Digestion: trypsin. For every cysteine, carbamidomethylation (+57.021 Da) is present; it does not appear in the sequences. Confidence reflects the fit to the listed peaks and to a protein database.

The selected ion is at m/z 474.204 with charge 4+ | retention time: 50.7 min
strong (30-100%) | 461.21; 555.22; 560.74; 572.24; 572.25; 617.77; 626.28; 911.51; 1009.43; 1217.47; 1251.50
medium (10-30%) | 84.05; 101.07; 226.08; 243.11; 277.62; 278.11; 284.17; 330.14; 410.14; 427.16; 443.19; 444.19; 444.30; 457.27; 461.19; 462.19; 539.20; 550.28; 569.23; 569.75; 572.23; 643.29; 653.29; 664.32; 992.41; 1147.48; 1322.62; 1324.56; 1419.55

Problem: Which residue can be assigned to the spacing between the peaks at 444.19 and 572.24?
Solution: The interval measures 128.05 and matches glutamine (Q), residue mass 128.06.

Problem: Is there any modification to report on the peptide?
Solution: No reportable modification.

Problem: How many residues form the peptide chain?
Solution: 16 amino acid residues.

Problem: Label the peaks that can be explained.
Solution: 284.17: y2 +HK, 550.28: y4 +HE, 664.32: y5 +N, 1009.43: y8 +CNA, 569.23: y9(2+) +Q, 626.28: y10(2+) +N, 330.14: b3 +NSQ, 444.19: b4 +N, 572.24: b5 +Q, 643.29: b6 +A, 992.41: y8-NH3, 560.74: y9-NH3(2+), 653.29: y11-NH3(2+), 427.16: b4-NH3, 555.22: b5-NH3

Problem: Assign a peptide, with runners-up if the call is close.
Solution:
  NSQNQANQCNANHEHK (prob. 0.99)

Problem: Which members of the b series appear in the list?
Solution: b3, b4, b5 and b6.

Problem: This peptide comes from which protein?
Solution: Uncharacterized protein (HG562_07995, A0A083YES3, Helicobacter pylori), residues 27 to 42 (shared; other genes: 4).

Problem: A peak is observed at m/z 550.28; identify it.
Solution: m/z 550.28 is assigned as y4, that is, the last 4 residues (HEHK), charge 1+.

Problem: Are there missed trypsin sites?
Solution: Missed sites: 0.